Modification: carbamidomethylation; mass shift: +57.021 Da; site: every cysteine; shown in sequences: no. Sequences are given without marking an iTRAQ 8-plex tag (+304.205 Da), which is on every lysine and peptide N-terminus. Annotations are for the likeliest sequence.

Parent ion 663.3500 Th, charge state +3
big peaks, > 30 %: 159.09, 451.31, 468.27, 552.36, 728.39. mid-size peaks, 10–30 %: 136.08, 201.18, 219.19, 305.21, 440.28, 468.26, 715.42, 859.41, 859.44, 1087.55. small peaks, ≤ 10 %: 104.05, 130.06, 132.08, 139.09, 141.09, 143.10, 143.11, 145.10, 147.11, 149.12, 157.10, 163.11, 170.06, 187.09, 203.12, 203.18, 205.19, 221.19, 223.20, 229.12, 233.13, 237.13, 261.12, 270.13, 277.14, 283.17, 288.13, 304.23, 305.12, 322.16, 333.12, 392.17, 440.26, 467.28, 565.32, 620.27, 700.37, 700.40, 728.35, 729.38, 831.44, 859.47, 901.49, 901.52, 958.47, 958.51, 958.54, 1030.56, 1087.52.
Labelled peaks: y1 +K (451.31), y2 +T (552.36), y3 +Y (715.42), y4 +W (901.52), y5 +E (1030.56), b1 +Y (468.27), b2 +P (565.32), b3 +Y (728.39), b4 +M (859.44), b5 +V (958.51), b6 +E (1087.55), a1 (440.28), a3 (700.40), a4 (831.44), internal-VE (229.12), internal-PY-CO (233.13), internal-PY (261.12), internal-PYM (392.17), internal-PYMVE (620.27), immonium M (104.05), immonium Y (136.08), immonium W (159.09)
Ranking:
- YPYMVEWYTK 0.99
Precursor error: -4.7 ppm
Share of listed intensity explained: 61%
Taxon: Felis catus
Residues whose order the peaks leave open: none

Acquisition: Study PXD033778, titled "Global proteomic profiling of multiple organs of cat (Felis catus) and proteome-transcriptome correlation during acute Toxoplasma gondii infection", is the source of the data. Species: Felis catus. The sample: time: 7 days post-infection. Cleaved with trypsin. Instrument used: TripleTOF 5600.